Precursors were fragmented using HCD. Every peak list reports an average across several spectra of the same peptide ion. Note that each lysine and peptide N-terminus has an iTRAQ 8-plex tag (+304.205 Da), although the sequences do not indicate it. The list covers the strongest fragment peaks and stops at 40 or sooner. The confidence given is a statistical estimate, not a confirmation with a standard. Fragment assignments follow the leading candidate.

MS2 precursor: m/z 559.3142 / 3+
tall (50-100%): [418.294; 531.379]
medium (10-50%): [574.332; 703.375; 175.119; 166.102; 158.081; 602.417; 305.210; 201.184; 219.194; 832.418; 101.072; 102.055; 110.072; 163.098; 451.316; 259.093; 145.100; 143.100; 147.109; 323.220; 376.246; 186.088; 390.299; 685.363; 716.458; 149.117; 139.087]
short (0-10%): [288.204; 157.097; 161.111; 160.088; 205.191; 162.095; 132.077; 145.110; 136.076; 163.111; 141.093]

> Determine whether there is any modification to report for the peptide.
No, none.

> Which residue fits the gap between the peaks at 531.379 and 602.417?
Peak-to-peak difference 71.038; matches alanine (A), residue mass 71.037.

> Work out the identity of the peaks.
[(418.29, "b1"), (531.38, "b2"), (574.33, "y5"), (703.38, "y6"), (175.12, "y1"), (602.42, "b3"), (305.21, "whole tag"), (832.42, "y7"), (101.07, "imm. Q"), (102.06, "imm. E"), (259.09, "internal EE"), (186.09, "internal AN"), (390.30, "a1"), (685.36, "y6-H2O"), (716.46, "b4"), (288.20, "y2")]

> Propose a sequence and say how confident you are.
1) LLANQEEGTQIR (very high, 99%)